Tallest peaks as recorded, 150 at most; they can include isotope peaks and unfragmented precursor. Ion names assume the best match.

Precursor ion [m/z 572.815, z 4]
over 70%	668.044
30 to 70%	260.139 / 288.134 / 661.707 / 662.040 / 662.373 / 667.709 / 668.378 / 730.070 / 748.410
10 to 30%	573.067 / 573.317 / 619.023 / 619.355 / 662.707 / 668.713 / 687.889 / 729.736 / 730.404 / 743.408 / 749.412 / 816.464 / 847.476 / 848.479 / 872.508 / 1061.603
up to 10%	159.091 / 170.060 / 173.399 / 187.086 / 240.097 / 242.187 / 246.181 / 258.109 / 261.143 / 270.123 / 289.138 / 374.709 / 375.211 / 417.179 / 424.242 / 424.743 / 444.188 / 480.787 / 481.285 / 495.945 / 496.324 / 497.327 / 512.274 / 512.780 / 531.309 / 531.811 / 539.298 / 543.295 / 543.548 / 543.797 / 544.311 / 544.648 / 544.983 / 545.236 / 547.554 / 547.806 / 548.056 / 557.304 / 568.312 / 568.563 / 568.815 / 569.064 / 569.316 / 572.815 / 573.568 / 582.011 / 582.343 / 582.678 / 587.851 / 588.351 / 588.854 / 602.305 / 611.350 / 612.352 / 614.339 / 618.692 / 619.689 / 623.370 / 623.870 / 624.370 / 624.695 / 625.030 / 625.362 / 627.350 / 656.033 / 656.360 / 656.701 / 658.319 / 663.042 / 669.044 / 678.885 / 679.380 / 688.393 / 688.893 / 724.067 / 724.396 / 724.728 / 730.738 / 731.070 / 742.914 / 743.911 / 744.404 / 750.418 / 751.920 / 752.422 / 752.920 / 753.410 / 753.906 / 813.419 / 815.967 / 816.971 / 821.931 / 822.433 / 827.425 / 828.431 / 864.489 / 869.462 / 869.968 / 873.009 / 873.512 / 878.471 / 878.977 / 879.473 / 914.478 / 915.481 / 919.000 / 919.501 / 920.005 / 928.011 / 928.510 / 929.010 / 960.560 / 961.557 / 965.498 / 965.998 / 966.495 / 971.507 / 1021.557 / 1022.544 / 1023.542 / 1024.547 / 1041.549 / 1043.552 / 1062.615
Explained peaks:
* 246.18 = y2 +VK
* 496.32 = y4 +HL
* 611.35 = y5 +D
* 748.41 = y6 +H
* 374.71 = y6++
* 847.48 = y7 +V
* 424.24 = y7++
* 960.56 = y8 +L
* 480.79 = y8++
* 1061.60 = y9 +T
* 531.31 = y9++
* 587.85 = y10++ +L
* 623.37 = y11++ +A
* 687.89 = y12++ +E
* 751.92 = y13++ +Q
* 815.97 = y14++ +K
* 544.31 = y14+++
* 872.51 = y15++ +L
* 582.01 = y15+++
* 624.70 = y16+++ +Q
* 667.71 = y17+++ +E
* 729.74 = y18+++ +W
* 547.55 = y18++++
* 288.13 = b2 +TW
* 417.18 = b3 +E
* 545.24 = b4 +Q
* 658.32 = b5 +L
* 914.48 = b7 +KQ
* 965.50 = b16++
* 678.89 = y12-H2O++
* 742.91 = y13-H2O++
* 743.41 = y13-NH3++
* 270.12 = b2-H2O
* 260.14 = a2
* 568.31 = p-H2O++++
* 568.56 = p-NH3++++
* 572.82 = p++++
* 240.10 = internal-EQ-H2O
* 242.19 = internal-LK
* 258.11 = internal-EQ
* 444.19 = internal-WEQ
* 159.09 = imm. W
* 261.14 = a2 13C
* 289.14 = b2 13C
* 375.21 = y6++ 13C
* 424.74 = y7++ 13C
* 497.33 = y4 13C
* 531.81 = y9++ 13C
* 544.65 = y14+++ 13C
* 544.98 = y14+++ 13C2
* 547.81 = y18++++ 13C
* 548.06 = y18++++ 13C2
* 568.82 = p-NH3++++ 13C
* 569.06 = p-NH3++++ 13C2
* 569.32 = p-NH3++++ 13C3
* 573.07 = p++++ 13C
* 573.32 = p++++ 13C2
* 573.57 = p++++ 13C3
* 582.34 = y15+++ 13C
* 582.68 = y15+++ 13C2
* 588.35 = y10++ 13C
* 588.85 = y10++ 13C2
* 612.35 = y5 13C
* 623.87 = y11++ 13C
* 624.37 = y11++ 13C2
* 625.03 = y16+++ 13C
* 625.36 = y16+++ 13C2
* 668.04 = y17+++ 13C
* 668.38 = y17+++ 13C2
* 668.71 = y17+++ 13C3
* 688.39 = y12++ 13C
* 688.89 = y12++ 13C2
* 730.07 = y18+++ 13C
* 730.40 = y18+++ 13C2
* 730.74 = y18+++ 13C3
* 743.91 = y13-NH3++ 13C
* 749.41 = y6 13C
* 750.42 = y6 13C2
* 752.42 = y13++ 13C
* 752.92 = y13++ 13C2
* 848.48 = y7 13C
* 873.01 = y15++ 13C
* 873.51 = y15++ 13C2
* 961.56 = y8 13C
* 966.00 = b16++ 13C
* 966.50 = b16++ 13C2
* 1062.62 = y9 13C
Matches:
* TWEQLKQEALTLVHDHLVK (confident, 99%)
Calculated mass: 2287.2325 Da; Explained intensity: 69%; Cleavages seen: 17 of 18; Taxon: Ferrimicrobium acidiphilum; Neutral mass: 2287.231 Da; Order not fixed by the main ion series: V18-K19

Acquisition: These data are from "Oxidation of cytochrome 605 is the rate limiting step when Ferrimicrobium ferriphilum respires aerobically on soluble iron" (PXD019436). The sample was sourced from Ferrimicrobium acidiphilum DSM 19497. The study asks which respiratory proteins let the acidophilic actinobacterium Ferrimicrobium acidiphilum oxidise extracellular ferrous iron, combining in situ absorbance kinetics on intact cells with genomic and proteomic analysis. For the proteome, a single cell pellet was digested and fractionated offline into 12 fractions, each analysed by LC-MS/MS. Conditions of this sample: run type: fraction series; strain: DSM 19497; material: cells; fraction: basic reverse phase fraction 03. Digestion: trypsin. Spectra were acquired by HCD fragmentation; the instrument was Orbitrap Fusion.